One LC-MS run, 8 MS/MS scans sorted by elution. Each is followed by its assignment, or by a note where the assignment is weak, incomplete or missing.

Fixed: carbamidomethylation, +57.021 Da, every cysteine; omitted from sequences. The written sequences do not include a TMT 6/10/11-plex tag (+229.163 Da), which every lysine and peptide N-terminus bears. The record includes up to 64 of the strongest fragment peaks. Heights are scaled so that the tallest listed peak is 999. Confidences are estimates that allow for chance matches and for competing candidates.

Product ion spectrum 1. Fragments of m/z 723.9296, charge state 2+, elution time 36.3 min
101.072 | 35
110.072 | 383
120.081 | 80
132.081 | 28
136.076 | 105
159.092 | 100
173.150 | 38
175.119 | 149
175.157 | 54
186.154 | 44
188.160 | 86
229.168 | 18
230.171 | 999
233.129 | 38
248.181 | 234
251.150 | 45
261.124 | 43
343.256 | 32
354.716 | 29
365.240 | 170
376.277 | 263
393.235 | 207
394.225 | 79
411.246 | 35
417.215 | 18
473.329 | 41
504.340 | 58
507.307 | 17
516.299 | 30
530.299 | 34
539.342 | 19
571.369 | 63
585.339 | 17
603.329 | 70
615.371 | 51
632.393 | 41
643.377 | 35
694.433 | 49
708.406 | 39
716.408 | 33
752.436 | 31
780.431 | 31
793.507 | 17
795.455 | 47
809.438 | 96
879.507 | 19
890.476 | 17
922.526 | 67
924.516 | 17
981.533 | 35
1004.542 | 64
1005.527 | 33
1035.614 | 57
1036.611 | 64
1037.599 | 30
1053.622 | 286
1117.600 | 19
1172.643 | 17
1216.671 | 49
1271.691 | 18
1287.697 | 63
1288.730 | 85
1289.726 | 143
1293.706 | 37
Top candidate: YPYVGILHVR with an M+1 precursor - 0.99
Modifications: only the fixed ones; Formula: C67[13C]4H109N16[15N]O15; Explained intensity: 54%; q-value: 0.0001; Order not fixed by the main ion series: P2-Y3, H8-V9
Peaks accounted for: imm H at 110.072 | imm Y at 136.076 | y1 at 175.119 | cleaved tag at 230.171 | a1 at 365.240 | b1 at 393.235 | y3-NH3 at 394.225 | y3 at 411.246 | PYVG internal at 417.215 | y4-NH3 at 507.307 | PYVGI internal at 530.299 | y6 at 694.433 | y7 at 793.507 | b5 at 809.438 | b6 at 922.526 | b7 at 1035.614 | b7 isotope at 1036.611 | y9 at 1053.622

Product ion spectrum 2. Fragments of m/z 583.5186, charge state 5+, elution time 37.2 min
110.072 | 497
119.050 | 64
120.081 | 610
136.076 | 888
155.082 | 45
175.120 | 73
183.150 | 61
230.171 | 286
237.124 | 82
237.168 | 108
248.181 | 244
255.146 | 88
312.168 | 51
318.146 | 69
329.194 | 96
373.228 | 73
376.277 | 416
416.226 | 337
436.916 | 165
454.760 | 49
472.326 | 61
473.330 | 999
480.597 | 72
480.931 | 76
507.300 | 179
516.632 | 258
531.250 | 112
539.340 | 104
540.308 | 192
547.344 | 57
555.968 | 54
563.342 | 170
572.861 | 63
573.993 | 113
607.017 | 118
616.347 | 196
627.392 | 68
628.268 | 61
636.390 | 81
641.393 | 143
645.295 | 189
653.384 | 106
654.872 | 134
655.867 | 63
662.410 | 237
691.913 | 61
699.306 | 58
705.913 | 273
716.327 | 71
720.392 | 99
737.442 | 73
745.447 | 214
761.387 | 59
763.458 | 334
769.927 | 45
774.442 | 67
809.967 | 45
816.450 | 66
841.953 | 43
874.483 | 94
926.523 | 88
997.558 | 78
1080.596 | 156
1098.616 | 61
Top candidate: KPDVSHGEMVSGFGPIYNYK with an M+1 precursor - 0.90
Modifications: only the fixed ones; Formula: C125[13C]12H209N28[15N]3O36S; Explained intensity: 35%; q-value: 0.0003; Order not fixed by the main ion series: K1-E8, S11-G12, F13-I16
Peaks accounted for: imm H at 110.072 | imm F at 120.081 | imm Y at 136.076 | cleaved tag at 230.171 | y1 at 376.277 | b8+++ at 436.916 | b9+++ at 480.597 | b9+++ isotope at 480.931 | y2 at 539.340 | y3 at 653.384 | b8++ at 654.872 | b9++ at 720.392 | b10++ at 769.927 | y4 at 816.450 | b12++ at 841.953

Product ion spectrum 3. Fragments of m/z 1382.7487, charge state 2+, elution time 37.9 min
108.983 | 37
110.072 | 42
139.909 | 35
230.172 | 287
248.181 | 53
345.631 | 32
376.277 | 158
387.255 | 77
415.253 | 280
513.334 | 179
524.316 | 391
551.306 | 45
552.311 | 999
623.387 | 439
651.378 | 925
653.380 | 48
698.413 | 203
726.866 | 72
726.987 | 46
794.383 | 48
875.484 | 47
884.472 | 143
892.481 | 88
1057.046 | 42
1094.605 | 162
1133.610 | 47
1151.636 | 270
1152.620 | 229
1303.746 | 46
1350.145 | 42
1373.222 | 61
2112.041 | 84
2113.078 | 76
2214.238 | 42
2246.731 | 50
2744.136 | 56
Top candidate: GQHVPGSPFQ[Deamidated]FTVGPLGEGGAHK with an M+1 precursor - 0.50 or GQHVPGSPFQFTVGPLGEGGAHK with an M+2 precursor - 0.40
Either deamidation, or the instrument picked a heavier isotope.
Peaks accounted for under the best match: imm H at 110.072 | cleaved tag at 230.172 | y1 at 376.277 | a2 at 387.255 | b2 at 415.253 | y2 at 513.334 | a3 at 524.316 | b3 at 552.311 | b4 at 651.378 | y5 at 698.413 | y7 at 884.472 | b7 at 892.481 | y19++ at 1057.046 | y9 at 1094.605 | y10-H2O at 1133.610 | y10 at 1151.636 | prec-H2O++ at 1373.222 | y19 at 2113.078

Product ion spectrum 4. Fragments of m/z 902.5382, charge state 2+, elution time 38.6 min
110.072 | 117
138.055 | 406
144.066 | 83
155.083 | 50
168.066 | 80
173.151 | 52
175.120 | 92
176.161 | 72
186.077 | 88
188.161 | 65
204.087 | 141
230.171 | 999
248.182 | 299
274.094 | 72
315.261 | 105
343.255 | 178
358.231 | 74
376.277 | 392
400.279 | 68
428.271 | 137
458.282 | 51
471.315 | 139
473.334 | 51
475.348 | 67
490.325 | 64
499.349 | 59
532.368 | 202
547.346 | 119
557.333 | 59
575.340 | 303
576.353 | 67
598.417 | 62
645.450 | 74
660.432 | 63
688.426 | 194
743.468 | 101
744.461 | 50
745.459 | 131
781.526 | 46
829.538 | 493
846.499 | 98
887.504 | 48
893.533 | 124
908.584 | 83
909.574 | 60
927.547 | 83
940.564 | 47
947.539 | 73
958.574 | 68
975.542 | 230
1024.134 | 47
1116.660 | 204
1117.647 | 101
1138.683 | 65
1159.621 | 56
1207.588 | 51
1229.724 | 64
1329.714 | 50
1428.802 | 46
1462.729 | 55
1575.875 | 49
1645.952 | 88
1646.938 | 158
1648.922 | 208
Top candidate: PTFIGTEPSLGVK - 0.99
Modifications: only the fixed ones; Formula: C78[13C]8H140N16[15N]2O23; Explained intensity: 54%; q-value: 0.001; Order not fixed by the main ion series: P1-T2, P8-S9
Peaks accounted for: cleaved tag at 230.171 | y1 at 376.277 | a2 at 400.279 | b2 at 428.271 | y2 at 475.348 | y3 at 532.368 | a3 at 547.346 | b3-H2O at 557.333 | b3 at 575.340 | y4 at 645.450 | a4 at 660.432 | b4 at 688.426 | b5 at 745.459 | y6 at 829.538 | b6 at 846.499 | prec-H2O++ at 893.533 | y7-H2O at 940.564 | a7 at 947.539 | y7 at 958.574 | b7 at 975.542 | y9 at 1116.660 | b9 at 1159.621 | y10 at 1229.724 | b11 at 1329.714 | b12 at 1428.802

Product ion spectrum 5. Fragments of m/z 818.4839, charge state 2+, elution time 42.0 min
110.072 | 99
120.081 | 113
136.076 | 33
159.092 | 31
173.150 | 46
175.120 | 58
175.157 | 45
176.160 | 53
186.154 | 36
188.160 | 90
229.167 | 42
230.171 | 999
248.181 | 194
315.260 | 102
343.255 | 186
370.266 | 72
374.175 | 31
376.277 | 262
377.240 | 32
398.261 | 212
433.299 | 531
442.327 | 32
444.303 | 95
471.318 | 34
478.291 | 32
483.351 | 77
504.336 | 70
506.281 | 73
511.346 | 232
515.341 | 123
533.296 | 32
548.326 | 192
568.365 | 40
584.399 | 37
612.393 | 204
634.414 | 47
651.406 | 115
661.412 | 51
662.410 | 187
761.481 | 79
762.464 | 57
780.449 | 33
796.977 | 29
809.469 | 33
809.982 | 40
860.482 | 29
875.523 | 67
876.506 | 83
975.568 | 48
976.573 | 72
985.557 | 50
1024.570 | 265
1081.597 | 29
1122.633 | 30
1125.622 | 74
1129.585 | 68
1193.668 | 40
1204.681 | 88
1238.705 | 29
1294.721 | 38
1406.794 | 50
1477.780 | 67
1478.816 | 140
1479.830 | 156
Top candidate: PALTPFEFQK - 0.99
Modifications: only the fixed ones; Formula: C73[13C]8H124N14[15N]2O19; Explained intensity: 44%; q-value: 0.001; Order not fixed by the main ion series: P1-A2, P5-F6
Peaks accounted for: imm F at 120.081 | cleaved tag at 230.171 | a2 at 370.266 | PFE internal at 374.175 | y1 at 376.277 | b2 at 398.261 | a3 at 483.351 | y2 at 504.336 | b3 at 511.346 | a4 at 584.399 | b4 at 612.393 | y3 at 651.406 | y4 at 780.449 | prec-H2O++ at 809.469 | b7 at 985.557 | y6 at 1024.570 | y7 at 1125.622 | y8 at 1238.705

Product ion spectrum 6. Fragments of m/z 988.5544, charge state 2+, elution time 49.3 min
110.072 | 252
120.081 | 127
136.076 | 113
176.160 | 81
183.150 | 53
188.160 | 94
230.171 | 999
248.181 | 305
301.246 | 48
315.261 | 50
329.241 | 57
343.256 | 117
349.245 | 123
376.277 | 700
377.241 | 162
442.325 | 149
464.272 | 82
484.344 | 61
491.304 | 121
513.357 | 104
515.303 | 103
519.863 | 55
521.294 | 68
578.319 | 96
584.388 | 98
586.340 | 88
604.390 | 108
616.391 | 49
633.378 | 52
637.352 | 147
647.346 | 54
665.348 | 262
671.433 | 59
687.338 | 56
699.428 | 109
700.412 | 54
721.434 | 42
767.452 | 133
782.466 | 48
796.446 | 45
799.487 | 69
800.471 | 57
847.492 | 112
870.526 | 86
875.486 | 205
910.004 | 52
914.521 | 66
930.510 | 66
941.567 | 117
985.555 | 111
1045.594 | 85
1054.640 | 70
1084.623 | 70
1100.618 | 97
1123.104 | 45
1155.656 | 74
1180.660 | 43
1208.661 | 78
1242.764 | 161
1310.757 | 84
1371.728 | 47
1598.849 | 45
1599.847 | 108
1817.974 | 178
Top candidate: FSGGSPILGYYLDK with an M+1 precursor - 0.99
Modifications: only the fixed ones; Formula: C88[13C]8H145N17[15N]2O25; Explained intensity: 56%; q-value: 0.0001; Order not fixed by the main ion series: P6-I7, L8-G9
Peaks accounted for: imm F at 120.081 | imm Y at 136.076 | cleaved tag at 230.171 | a1 at 349.245 | y1 at 376.277 | b1 at 377.241 | b2 at 464.272 | y2 at 491.304 | b3 at 521.294 | b4 at 578.319 | y3 at 604.390 | a5 at 637.352 | b5-H2O at 647.346 | b5 at 665.348 | y4 at 767.452 | a7 at 847.492 | b7 at 875.486 | y5 at 930.510 | b9 at 1045.594 | y7 at 1100.618 | a10 at 1180.660 | b10 at 1208.661 | y9 at 1310.757 | b11 at 1371.728 | y13 at 1598.849 | b13 at 1599.847

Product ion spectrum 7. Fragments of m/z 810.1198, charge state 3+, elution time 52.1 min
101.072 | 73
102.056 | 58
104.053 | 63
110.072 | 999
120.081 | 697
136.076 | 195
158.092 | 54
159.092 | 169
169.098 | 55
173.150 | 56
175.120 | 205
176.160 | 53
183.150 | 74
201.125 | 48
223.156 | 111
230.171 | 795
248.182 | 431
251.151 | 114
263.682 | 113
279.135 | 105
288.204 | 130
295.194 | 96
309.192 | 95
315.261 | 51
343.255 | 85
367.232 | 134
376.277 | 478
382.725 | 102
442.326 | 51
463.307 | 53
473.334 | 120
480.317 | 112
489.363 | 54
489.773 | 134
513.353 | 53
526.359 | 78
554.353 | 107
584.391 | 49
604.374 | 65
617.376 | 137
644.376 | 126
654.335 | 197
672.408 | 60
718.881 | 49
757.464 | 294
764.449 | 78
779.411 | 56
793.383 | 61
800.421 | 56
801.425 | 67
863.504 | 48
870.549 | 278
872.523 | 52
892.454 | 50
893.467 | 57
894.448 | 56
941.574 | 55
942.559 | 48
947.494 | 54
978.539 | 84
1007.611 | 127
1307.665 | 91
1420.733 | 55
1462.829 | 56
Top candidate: HLHFVDVDDLHIIVQELR with an M+1 precursor - 0.99
Modifications: only the fixed ones; Formula: C108[13C]4H176N29[15N]O30; Explained intensity: 62%; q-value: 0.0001; Order not fixed by the main ion series: V7-D9, V14-E16
Peaks accounted for: imm Q at 101.072 | imm E at 102.056 | imm H at 110.072 | imm F at 120.081 | y1-NH3 at 158.092 | y1 at 175.120 | LH-CO internal at 223.156 | cleaved tag at 230.171 | LH internal at 251.151 | y2 at 288.204 | b3++ at 309.192 | b1 at 367.232 | b4++ at 382.725 | HIIV internal at 463.307 | b2 at 480.317 | b6++ at 489.773 | b3 at 617.376 | y5 at 644.376 | b9++ at 654.335 | y6 at 757.464 | b4 at 764.449 | b11++ at 779.411 | b5 at 863.504 | y7 at 870.549 | b6 at 978.539 | y8 at 1007.611 | b9 at 1307.665 | b10 at 1420.733

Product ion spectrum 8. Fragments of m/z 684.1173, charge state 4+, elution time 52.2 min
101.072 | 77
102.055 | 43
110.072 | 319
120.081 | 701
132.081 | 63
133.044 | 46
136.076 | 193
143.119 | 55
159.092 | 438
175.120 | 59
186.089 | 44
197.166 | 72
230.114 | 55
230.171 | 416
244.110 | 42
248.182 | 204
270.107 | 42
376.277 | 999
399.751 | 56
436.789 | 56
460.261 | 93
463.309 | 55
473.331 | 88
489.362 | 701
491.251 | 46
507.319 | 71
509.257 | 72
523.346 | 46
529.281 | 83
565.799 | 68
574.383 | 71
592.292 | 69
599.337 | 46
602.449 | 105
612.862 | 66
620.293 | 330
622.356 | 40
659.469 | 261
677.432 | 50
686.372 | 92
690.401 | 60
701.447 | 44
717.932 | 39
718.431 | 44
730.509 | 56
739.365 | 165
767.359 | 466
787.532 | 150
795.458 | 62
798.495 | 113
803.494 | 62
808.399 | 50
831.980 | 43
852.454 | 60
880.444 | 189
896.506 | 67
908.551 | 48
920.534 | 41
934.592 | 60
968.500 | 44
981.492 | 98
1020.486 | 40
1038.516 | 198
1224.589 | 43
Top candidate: TECFITGWGETQGTFGAGLLK with an M+2 precursor - 0.98
Modifications: only the fixed ones; Formula: C118[13C]8H193N27[15N]2O36S; Explained intensity: 68%; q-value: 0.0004; Order not fixed by the main ion series: T1-E2, G9-T14
Peaks accounted for: imm Q at 101.072 | imm E at 102.055 | imm F at 120.081 | imm C(cam) at 133.044 | imm W at 159.092 | QG internal at 186.089 | TQ internal at 230.114 | cleaved tag at 230.171 | GW internal at 244.110 | y1 at 376.277 | b2 at 460.261 | y2 at 489.362 | a3 at 592.292 | y3 at 602.449 | b3 at 620.293 | y4 at 659.469 | y5 at 730.509 | a4 at 739.365 | b4 at 767.359 | y6 at 787.532 | a5 at 852.454 | b5 at 880.444 | y7 at 934.592 | b6 at 981.492 | b7 at 1038.516 | b8 at 1224.589

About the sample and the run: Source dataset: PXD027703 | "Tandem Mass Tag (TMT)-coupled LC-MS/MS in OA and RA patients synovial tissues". The origin of the sample is Homo sapiens. Sample details: run type: fraction series; material: synovial tissue; mixed groups: rheumatoid arthritis pools and osteoarthritis pools; extract: high pH reversed-phase peptide fraction. For digestion, trypsin was used. Spectra were acquired by HCD fragmentation; the instrument was Q Exactive.